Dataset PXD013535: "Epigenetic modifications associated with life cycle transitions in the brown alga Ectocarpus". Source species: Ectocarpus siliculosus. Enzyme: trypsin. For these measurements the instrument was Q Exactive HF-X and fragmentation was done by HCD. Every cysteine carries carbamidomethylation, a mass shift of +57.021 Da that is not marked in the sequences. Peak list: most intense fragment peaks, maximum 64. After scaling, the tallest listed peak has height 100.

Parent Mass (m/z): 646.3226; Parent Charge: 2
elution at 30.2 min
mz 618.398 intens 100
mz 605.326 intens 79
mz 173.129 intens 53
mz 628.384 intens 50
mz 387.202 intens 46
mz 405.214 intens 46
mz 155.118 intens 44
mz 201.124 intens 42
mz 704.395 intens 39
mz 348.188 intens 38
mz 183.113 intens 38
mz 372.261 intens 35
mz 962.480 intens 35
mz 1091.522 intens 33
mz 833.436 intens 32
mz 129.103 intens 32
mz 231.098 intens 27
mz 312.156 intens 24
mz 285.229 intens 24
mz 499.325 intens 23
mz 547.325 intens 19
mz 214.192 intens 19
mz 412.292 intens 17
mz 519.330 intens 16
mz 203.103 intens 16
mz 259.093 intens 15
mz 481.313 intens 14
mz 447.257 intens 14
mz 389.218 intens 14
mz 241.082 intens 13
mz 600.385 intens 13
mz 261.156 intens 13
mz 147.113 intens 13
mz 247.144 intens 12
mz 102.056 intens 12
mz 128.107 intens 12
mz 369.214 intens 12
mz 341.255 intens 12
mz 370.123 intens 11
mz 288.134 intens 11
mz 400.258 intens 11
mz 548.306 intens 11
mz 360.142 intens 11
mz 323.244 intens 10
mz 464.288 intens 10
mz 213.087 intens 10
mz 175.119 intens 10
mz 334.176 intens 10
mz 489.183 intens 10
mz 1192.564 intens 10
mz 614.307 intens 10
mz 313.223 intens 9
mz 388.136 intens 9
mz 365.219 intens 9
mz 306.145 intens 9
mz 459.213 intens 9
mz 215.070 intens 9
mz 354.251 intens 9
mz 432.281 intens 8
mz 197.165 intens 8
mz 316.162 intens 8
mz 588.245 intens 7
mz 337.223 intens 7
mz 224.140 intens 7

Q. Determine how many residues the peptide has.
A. 13 residues.

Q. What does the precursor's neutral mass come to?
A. 1290.631 Da [(m/z − 1.00728) × 2].

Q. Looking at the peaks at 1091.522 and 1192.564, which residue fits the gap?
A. For a gap of 101.042, the match is threonine (T), with residue mass 101.048.

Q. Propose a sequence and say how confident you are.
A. VTEEEVGTVSGGK
Reliability: 0.99

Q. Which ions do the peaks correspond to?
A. 147.113 -> y1, 261.156 -> y3, 348.188 -> y4, 447.257 -> y5, 548.306 -> y6, 605.326 -> y7, 704.395 -> y8, 833.436 -> y9, 962.480 -> y10, 1091.522 -> y11, 1192.564 -> y12, 201.124 -> b2, 459.213 -> b4, 129.103 -> y1-H2O, 183.113 -> b2-H2O, 312.156 -> b3-H2O, 173.129 -> a2, 360.142 -> internal TEE, 370.123 -> internal EEE-H2O, 388.136 -> internal EEE, 489.183 -> internal TEEE, 102.056 -> E immonium

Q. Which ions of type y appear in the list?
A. y1, y3, y4, y5, y6, y7, y8, y9, y10, y11 and y12.